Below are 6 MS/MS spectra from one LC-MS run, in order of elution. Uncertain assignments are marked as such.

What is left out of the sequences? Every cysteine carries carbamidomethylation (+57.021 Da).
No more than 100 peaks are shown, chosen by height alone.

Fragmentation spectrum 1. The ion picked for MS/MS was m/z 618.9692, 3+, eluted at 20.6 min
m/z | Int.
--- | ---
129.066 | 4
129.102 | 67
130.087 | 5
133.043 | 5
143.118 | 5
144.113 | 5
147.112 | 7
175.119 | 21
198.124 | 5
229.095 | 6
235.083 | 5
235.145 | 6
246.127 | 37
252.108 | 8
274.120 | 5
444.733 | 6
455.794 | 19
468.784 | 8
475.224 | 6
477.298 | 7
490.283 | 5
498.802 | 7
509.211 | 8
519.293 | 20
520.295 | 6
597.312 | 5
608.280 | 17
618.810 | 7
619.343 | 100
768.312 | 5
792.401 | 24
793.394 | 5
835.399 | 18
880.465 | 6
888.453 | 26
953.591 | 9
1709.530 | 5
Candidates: {"HNEQVCKAPGSQPFQK": "90%"}
Calculated mass: 1853.8843 Da | Precursor error: +0.8 ppm
Assignments:
- 129.102: y1-H2O
- 888.453: y8
- 519.293: y4
- 608.280: b5
- 252.108: b2
- 509.211: b4
- 147.112: y1
- 444.733: y8++
- 475.224: b8-H2O++
- 520.295: y4 13C
- 768.312: b6
- 133.043: imm(C(cam))
- 235.083: b2-NH3
- 793.394: y14-H2O++
- 130.087: y1-NH3

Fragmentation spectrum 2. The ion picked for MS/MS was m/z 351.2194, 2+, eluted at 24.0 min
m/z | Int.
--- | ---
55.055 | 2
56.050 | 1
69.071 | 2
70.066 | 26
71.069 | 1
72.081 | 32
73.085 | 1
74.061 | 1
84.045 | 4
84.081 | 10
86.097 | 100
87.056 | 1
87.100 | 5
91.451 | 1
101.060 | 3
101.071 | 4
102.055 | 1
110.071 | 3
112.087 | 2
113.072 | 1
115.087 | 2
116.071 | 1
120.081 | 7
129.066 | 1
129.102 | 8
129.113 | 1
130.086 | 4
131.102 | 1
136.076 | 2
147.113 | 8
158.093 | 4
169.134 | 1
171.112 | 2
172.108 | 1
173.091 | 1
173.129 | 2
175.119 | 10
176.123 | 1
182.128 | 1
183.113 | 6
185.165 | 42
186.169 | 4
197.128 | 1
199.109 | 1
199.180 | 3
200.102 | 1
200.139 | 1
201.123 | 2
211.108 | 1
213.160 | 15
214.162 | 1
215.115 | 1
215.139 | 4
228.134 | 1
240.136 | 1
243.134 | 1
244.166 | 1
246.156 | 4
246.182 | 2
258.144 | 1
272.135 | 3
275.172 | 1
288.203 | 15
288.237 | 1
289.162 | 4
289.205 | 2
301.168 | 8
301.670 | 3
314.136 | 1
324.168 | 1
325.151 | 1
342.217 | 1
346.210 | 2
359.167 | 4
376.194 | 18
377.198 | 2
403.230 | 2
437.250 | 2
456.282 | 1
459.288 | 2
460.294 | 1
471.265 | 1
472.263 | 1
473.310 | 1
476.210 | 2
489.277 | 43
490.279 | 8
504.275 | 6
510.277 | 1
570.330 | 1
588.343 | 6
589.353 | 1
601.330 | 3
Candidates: {"IVISGGR": "90%"}
Calculated mass: 700.4232 Da | Precursor error: +1.5 ppm
Assignments:
- 86.097: imm(L/I)
- 489.277: y5
- 185.165: a2
- 72.081: imm(V)
- 376.194: y4
- 213.160: b2
- 175.119: y1
- 490.279: y5 13C
- 183.113: IS-H2O internal
- 588.343: y6
- 87.100: imm(L/I) 13C
- 158.093: y1-NH3
- 289.162: y3
- 359.167: y4-NH3
- 186.169: a2 13C
- 272.135: y3-NH3
- 377.198: y4 13C
- 112.087: imm(R-NH3)
- 201.123: IS internal
- 173.129: IS-CO internal
- 471.265: y5-H2O
- 215.115: y2-NH3
- 258.144: ISG internal
- 570.330: y6-H2O
- 240.136: ISG-H2O internal
- 73.085: imm(V) 13C
- 129.113: imm(R)
- 214.162: b2 13C
- 342.217: precursor-H2O++
- 176.123: y1 13C

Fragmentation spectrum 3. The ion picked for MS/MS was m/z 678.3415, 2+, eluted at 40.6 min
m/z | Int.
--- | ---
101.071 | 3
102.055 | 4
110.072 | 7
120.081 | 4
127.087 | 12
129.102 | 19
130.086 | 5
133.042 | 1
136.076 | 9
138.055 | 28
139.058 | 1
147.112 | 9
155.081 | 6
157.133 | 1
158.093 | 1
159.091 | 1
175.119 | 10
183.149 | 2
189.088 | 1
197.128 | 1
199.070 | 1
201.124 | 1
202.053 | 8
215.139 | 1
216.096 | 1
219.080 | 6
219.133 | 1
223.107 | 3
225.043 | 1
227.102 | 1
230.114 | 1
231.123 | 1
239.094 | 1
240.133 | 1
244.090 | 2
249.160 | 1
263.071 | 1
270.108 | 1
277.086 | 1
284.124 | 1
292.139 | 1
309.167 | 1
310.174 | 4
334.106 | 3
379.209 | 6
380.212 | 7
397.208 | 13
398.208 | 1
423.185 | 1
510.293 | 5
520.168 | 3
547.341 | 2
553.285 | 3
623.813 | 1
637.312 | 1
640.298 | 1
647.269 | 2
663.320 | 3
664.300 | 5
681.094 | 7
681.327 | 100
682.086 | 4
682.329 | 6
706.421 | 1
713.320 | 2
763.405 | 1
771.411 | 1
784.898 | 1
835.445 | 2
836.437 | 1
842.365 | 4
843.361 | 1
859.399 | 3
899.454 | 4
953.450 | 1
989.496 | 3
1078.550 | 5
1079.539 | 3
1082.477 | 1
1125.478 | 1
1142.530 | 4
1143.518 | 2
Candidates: unassigned

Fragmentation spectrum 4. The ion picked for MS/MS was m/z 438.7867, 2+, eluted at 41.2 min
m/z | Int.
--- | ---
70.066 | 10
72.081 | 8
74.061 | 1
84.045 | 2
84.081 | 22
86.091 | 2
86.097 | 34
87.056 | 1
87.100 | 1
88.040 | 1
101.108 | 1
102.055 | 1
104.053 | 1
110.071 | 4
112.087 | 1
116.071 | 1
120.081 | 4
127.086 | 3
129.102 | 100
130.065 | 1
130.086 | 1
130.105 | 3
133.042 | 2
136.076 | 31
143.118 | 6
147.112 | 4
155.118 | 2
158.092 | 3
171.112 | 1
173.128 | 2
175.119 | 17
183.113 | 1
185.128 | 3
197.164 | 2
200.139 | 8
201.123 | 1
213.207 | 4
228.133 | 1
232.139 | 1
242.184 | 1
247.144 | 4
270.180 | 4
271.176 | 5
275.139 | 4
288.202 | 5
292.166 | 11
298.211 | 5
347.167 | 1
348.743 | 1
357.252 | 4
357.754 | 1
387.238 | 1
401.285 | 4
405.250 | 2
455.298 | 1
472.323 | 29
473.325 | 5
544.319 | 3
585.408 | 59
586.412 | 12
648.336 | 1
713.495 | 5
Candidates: {"YKIALIR": "95%"}
Calculated mass: 875.5593 Da | Precursor error: -0.5 ppm
Assignments:
- 585.408: y5
- 86.097: imm(L/I)
- 136.076: imm(Y)
- 472.323: y4
- 84.081: imm(K-NH3)
- 175.119: y1
- 586.412: y5 13C
- 292.166: b2
- 271.176: y2-NH3
- 298.211: IAL internal
- 713.495: y6
- 473.325: y4 13C
- 288.202: y2
- 357.252: y6++
- 401.285: y3
- 275.139: b2-NH3
- 185.128: IA internal
- 158.092: y1-NH3
- 405.250: b3
- 87.100: imm(L/I) 13C
- 387.238: b3-H2O
- 112.087: imm(R-NH3)
- 455.298: y4-NH3
- 348.743: y6-NH3++
- 101.108: imm(K)
- 357.754: y6++ 13C
- 242.184: KI internal

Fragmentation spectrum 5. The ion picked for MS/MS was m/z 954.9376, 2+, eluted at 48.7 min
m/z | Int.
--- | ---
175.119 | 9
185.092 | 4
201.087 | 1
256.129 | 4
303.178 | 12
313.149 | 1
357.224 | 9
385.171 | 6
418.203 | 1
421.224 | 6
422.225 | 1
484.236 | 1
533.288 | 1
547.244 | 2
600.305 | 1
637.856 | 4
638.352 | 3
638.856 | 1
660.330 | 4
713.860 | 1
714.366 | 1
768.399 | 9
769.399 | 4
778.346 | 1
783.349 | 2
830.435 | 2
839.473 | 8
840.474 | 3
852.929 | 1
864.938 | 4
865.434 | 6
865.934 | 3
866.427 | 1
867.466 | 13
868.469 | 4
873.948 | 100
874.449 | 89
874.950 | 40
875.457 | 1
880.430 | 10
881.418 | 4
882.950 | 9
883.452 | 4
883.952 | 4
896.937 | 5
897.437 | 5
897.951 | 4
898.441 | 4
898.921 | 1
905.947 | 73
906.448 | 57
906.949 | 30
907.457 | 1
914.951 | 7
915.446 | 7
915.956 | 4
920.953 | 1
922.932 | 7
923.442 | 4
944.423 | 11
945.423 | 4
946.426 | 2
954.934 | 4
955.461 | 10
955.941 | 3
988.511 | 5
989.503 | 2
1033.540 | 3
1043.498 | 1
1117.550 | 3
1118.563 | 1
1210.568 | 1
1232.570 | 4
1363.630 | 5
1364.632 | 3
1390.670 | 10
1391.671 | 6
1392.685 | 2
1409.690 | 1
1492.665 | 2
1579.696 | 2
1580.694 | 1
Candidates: unassigned

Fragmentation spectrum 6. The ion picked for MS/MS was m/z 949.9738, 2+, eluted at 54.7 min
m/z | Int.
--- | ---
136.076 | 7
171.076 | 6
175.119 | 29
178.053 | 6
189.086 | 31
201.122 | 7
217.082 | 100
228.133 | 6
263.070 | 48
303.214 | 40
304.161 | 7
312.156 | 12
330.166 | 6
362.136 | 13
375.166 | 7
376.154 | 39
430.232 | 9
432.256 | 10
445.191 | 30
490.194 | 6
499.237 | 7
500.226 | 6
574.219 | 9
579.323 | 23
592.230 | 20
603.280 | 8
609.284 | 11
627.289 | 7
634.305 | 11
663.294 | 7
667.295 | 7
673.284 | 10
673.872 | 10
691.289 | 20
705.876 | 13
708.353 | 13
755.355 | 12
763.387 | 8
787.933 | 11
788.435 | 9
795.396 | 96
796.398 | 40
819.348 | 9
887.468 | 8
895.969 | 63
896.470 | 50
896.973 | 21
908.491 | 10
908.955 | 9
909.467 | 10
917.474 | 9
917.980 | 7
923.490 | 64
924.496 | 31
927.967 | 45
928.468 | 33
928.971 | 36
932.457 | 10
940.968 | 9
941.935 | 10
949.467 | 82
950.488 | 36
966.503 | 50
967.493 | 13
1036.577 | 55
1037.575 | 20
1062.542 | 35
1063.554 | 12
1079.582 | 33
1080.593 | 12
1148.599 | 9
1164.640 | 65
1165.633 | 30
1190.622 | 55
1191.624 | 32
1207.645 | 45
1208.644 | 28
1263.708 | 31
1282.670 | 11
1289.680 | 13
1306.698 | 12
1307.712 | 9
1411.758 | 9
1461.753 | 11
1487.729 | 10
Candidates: no peptide assigned

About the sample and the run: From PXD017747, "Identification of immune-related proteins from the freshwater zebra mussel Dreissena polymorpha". Source organism: Dreissena polymorpha. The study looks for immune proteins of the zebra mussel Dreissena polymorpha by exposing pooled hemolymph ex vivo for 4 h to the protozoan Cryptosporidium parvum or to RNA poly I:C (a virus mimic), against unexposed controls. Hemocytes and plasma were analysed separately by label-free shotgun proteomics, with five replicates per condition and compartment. The protein sample was treated with trypsin for digestion. The mass spectrometer was Q Exactive HF.